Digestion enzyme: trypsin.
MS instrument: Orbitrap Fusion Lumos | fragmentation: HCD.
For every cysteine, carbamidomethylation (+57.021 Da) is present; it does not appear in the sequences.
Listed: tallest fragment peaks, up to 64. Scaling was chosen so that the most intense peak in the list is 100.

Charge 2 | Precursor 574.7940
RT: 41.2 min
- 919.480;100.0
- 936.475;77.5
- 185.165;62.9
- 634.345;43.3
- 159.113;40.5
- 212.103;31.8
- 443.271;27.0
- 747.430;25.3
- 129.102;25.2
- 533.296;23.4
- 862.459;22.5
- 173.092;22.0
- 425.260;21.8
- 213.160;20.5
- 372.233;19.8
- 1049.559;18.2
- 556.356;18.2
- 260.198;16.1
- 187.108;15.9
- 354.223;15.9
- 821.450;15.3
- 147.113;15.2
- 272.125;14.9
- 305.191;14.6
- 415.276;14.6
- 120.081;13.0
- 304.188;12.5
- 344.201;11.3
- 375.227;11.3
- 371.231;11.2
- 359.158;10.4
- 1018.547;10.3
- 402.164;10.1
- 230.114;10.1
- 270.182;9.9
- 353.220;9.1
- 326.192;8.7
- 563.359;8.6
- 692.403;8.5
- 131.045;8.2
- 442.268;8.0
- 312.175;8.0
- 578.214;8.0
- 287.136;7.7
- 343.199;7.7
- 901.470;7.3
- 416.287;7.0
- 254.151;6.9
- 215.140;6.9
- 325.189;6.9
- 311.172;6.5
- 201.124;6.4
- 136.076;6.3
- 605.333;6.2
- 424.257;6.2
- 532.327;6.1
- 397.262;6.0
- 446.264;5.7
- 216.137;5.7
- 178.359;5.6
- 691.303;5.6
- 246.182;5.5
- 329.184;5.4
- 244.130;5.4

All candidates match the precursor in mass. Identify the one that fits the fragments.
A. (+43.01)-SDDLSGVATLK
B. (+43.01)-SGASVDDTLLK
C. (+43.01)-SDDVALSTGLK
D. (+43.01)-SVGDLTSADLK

Candidate D, (+43.01)-SVGDLTSADLK. Looking at matched b and y ions, we get 4 for A, 4 for B, 4 for C and 14 for D.

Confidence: fairly high
Identified fragments:
- y1, 147.113
- y2, 260.198
- y3, 375.227
- y4, 446.264
- y5, 533.296
- y6, 634.345
- y7, 747.430
- y8, 862.459
- y9, 919.480
- y10, 1018.547
- b1, 131.045
- b2, 230.114
- b3, 287.136
- b4, 402.164
- y1-H2O, 129.102
- y9-H2O, 901.470
- b2-H2O, 212.103
- int(VGD), 272.125